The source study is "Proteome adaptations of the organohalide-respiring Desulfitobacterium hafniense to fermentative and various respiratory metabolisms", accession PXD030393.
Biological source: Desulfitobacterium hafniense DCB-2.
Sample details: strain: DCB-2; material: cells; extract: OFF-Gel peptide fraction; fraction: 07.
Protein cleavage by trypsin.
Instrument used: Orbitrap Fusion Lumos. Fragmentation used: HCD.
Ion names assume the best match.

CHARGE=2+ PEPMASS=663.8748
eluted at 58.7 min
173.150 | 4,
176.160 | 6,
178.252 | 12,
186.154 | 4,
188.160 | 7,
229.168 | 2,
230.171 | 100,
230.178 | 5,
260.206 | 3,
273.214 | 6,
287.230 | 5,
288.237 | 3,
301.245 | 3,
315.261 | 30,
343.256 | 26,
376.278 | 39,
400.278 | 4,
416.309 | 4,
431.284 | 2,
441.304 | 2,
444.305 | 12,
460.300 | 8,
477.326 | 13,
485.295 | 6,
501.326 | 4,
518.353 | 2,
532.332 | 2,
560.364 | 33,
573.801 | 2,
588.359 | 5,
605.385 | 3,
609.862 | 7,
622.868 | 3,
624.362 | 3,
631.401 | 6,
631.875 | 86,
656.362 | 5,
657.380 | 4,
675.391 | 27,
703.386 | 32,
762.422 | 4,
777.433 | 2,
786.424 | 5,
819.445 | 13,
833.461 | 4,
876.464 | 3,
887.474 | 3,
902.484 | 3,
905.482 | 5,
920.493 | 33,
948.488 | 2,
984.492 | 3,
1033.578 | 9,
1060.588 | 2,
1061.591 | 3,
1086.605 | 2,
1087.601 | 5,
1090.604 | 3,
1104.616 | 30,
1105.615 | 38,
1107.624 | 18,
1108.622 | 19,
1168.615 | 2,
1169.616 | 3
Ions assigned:
mz,ion
376.278,y1 +K[+229.1629]
477.326,y2 +T
624.362,y3 +M[+15.9949]
984.492,y7
343.256,b1 +[+229.1629]-I
444.305,b2 +T
501.326,b3 +G
588.359,b4 +S
703.386,b5 +D
460.300,y2-NH3
762.422,y5-CH4SO
819.445,y6-CH4SO
920.493,y7-CH4SO
786.424,b6-CH4SO
887.474,b7-CH4SO
315.261,a1
416.309,a2
560.364,a4
675.391,a5
631.875,prec-CH4SO++
230.171,tag ion
Putative IDs:
* [+229.1629]-ITGSDM[+15.9949]TK[+229.1629] (confidence 0.99)
Chemical formula: C50[13C]8H101N11[15N]2O19S; Precursor mass error: +6.3 ppm; Intensity explained: 65%; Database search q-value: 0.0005; Species: Desulfitobacterium hafniense; Neutral mass: 1325.735 Da; Residues whose order the peaks leave open: none